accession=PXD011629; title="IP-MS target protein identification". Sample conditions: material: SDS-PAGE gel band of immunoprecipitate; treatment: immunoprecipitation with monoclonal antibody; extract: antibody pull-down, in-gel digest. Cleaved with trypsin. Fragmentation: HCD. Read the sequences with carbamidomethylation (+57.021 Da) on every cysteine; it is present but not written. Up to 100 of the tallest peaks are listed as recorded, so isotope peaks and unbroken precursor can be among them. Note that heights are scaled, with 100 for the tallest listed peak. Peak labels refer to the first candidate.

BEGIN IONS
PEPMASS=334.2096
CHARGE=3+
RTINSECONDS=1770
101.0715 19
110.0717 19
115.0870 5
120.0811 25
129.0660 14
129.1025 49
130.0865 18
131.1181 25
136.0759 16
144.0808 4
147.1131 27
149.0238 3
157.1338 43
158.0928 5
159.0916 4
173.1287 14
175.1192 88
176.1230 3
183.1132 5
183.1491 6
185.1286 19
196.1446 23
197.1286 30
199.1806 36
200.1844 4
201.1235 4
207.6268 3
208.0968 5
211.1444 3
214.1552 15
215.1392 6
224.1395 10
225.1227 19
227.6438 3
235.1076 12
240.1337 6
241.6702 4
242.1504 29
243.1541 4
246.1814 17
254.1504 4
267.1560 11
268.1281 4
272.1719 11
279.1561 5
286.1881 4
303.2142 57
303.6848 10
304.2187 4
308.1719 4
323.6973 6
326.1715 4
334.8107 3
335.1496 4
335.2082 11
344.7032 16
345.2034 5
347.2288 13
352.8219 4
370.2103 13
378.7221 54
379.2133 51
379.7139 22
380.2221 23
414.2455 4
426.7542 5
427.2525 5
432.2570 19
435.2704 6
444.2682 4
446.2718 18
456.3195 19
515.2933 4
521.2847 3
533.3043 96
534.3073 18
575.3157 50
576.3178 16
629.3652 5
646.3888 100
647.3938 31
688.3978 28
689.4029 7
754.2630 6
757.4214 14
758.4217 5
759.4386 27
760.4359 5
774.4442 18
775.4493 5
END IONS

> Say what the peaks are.
| m/z | ion |
|---|---|
| 175.1192 | y1 |
| 303.2142 | y2 |
| 432.2570 | y3 |
| 533.3043 | y4 |
| 267.1560 | y4²⁺ |
| 646.3888 | y5 |
| 323.6973 | y5²⁺ |
| 774.4442 | y6 |
| 444.2682 | y7²⁺ |
| 158.0928 | y1-NH3 |
| 286.1881 | y2-NH3 |
| 414.2455 | y3-H2O |
| 207.6268 | y3-H2O²⁺ |
| 515.2933 | y4-H2O |
| 629.3652 | y5-NH3 |
| 757.4214 | y6-NH3 |
| 378.7221 | y6-H2O²⁺ |
| 379.2133 | y6-NH3²⁺ |
| 199.1806 | a2 |
| 197.1286 | int. LT-H2O |
| 214.1552 | int. LQ-CO |
| 215.1392 | int. LT |
| 242.1504 | int. LQ |
| 101.0715 | Q immonium |
| 176.1230 | y1+i |
| 200.1844 | a2+i |
| 243.1541 | int. LQ+i |
| 304.2187 | y2+i |
| 379.7139 | y6-NH3²⁺+i |
| 534.3073 | y4+i |
| 647.3938 | y5+i |
| 758.4217 | y6-NH3+i |
| 775.4493 | y6+i |

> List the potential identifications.
LLQLTEKR [0.99]

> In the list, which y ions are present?
y1, y2, y3, y4, y5, y6 and y7.

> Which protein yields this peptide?
Spectrin beta chain, non-erythrocytic 1 (SPTBN1, Q01082, Homo sapiens), residues 1992 to 1999.

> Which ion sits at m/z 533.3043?
For m/z 533.3043, the assignment is y4: the last 4 residues (TEKR), charge 1+.

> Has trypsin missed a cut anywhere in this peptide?
Yes, 1; the enzyme did not cut after K7.